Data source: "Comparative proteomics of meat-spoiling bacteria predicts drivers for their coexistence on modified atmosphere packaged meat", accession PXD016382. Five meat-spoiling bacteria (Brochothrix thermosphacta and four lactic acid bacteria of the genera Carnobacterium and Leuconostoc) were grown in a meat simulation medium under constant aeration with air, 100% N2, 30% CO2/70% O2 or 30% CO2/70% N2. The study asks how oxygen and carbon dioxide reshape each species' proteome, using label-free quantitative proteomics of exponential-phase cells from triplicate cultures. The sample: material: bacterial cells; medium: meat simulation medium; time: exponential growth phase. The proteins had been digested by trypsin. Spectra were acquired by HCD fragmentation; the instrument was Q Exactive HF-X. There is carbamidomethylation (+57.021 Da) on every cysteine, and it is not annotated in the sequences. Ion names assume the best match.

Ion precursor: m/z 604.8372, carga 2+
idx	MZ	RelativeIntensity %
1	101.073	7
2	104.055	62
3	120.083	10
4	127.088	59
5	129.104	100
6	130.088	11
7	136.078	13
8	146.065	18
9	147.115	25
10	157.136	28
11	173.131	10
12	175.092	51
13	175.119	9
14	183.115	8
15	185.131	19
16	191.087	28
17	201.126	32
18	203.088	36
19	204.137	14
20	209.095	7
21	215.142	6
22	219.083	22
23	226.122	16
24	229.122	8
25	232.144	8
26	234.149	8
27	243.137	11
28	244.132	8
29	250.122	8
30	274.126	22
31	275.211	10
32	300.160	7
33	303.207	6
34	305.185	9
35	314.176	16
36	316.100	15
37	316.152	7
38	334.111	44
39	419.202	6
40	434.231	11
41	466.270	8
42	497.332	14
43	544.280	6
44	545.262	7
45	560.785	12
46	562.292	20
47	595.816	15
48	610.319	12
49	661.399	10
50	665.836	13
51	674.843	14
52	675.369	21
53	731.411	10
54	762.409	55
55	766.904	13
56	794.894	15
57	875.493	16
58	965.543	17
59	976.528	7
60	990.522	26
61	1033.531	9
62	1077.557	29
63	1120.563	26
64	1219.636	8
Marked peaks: 147.115 = y_1 | 204.137 = y_2 | 303.207 = y_3 | 466.270 = y_4 | 965.543 = y_9 | 244.132 = b_2 | 129.104 = y_1-18 | 130.088 = y_1-17 | 226.122 = b_2-18 | 136.078 = imm(Y)
Proposed peptide: DKN[Deamidated]GTIIYVGK
How sure: favoured
Other candidates: none found
Measured neutral mass: 1207.660 Da